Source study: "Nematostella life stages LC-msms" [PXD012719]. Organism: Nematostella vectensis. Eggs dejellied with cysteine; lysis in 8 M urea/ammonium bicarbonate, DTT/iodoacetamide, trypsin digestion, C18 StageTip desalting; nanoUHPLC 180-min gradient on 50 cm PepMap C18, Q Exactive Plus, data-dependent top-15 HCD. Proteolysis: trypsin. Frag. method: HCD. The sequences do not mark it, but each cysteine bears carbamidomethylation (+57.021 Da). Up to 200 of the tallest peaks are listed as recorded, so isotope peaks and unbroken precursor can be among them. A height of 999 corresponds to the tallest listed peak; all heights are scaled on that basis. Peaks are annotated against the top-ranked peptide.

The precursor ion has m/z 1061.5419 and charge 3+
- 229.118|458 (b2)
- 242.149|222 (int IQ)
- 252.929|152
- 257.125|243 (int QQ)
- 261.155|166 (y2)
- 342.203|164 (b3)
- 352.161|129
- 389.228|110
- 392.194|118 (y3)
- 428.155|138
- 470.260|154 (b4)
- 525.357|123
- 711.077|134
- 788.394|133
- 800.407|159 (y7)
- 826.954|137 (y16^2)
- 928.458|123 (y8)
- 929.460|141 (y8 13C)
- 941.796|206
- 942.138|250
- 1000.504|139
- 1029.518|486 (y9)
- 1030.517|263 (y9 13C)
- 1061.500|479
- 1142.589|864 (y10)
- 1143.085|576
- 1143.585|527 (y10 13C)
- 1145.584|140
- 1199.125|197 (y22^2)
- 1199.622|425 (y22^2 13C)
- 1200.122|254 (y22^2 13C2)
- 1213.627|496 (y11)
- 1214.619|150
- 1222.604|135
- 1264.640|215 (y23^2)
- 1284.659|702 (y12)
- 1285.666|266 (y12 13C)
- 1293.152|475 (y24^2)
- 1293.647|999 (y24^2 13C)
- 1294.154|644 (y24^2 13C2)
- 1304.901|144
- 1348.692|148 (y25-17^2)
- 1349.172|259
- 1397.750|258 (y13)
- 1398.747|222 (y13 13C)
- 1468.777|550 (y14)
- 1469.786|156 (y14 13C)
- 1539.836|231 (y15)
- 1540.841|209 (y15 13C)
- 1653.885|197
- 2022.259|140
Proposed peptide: LDIQQGMLGDCWLLAAIAALTQHSALMNK - firm
Calculated monoisotopic mass: 3181.6086 Da | Cleavages seen: 18 of 28 | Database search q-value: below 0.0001 | Source protein: Uncharacterized protein (NEMVEDRAFT_v1g243450, A7S7W7) | Taxon: Nematostella vectensis | Neutral mass: 3181.604 Da